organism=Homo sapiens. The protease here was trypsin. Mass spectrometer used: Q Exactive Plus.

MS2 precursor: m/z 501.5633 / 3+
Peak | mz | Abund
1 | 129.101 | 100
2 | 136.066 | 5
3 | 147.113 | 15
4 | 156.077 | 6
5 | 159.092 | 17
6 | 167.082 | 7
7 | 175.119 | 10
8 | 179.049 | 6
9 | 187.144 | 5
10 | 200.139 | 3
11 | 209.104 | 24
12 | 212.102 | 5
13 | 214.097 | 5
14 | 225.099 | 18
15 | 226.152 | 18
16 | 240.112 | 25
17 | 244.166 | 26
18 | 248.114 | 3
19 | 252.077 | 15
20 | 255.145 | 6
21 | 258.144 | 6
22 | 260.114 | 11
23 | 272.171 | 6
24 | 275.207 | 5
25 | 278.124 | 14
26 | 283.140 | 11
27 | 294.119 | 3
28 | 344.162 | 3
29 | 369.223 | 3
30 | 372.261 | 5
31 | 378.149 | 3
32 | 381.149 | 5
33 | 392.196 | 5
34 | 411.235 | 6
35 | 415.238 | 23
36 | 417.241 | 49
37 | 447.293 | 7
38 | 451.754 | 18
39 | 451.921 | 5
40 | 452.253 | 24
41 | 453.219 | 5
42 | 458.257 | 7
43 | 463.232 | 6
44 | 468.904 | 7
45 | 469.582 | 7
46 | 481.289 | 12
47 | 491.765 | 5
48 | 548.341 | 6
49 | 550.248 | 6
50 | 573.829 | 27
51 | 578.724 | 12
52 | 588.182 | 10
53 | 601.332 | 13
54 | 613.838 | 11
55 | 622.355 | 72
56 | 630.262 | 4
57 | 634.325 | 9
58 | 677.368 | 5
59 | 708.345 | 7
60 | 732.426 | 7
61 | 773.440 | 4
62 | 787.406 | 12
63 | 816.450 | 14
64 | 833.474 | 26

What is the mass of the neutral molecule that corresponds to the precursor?
Subtract 1.00728 from the m/z and multiply the result by 3: 1501.668 Da.

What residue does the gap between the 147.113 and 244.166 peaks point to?
It works out to 97.053, which fits proline (P) (residue mass 97.053).

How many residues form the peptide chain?
A total of 12 residues.

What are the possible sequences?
{"HAS(+79.97)PDKWNDKPK": "99%"}

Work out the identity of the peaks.
ion	m/z
y1-H2O	129.101
y2	244.166
b2	209.104
imm. W	159.092
y1	147.113
b3-H3PO4	278.124
y5	601.332
y6	787.406
b5	588.182
y11-H3PO4++	634.325
parent-H3PO4+++	468.904
y7++	458.257
y3	372.261
b10++	630.262

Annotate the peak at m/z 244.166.
Ion y2 is the peak at m/z 244.166: the last 2 residues (PK), charge 1+.